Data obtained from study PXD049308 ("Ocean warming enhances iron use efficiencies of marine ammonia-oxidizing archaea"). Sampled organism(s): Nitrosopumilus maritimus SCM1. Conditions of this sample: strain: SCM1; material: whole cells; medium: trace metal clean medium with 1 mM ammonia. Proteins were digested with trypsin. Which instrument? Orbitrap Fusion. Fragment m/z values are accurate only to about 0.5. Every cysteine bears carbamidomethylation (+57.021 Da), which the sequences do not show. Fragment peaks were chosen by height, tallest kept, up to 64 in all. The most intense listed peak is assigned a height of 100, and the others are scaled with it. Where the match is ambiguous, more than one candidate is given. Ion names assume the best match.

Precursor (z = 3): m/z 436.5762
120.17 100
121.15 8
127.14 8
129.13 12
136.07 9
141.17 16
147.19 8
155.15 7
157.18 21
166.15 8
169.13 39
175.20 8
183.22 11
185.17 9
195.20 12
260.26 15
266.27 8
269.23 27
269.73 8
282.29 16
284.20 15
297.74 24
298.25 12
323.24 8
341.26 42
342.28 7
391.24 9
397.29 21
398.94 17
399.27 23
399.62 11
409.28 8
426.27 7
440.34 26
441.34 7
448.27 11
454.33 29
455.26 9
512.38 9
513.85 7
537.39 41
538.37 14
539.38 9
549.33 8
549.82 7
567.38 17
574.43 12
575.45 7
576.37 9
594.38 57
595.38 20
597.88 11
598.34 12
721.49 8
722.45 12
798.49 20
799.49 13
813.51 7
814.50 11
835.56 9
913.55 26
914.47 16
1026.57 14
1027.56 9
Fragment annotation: 147.19 y1 +K; 284.20 y2 +H; 341.26 y3 +G; 440.34 y4 +V; 537.39 y5 +P; 269.23 y5++; 594.38 y6 +G; 297.74 y6++; 798.49 y8 +GF; 913.55 y9 +D; 1026.57 y10 +L; 513.85 y10++; 597.88 y12++ +PA; 282.29 b3 +LPA; 567.38 b6 +LDG; 129.13 y1-H2O; 266.27 y2-H2O; 323.24 y3-H2O; 183.22 a2; 549.33 y11++ or b6-H2O; 120.17 Imm-F; 441.34 y4 13C; 538.37 y5 13C; 595.38 y6 13C; 799.49 y8 13C; 914.47 y9 13C; 1027.56 y10 13C
Candidate: LPALDGFGPVGHK
Match confidence: 0.99
Calculated mass: 1306.7034 Da | Cleavages seen: 11 of 12 | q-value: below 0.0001 | Order not shown by the fragments: P2-A3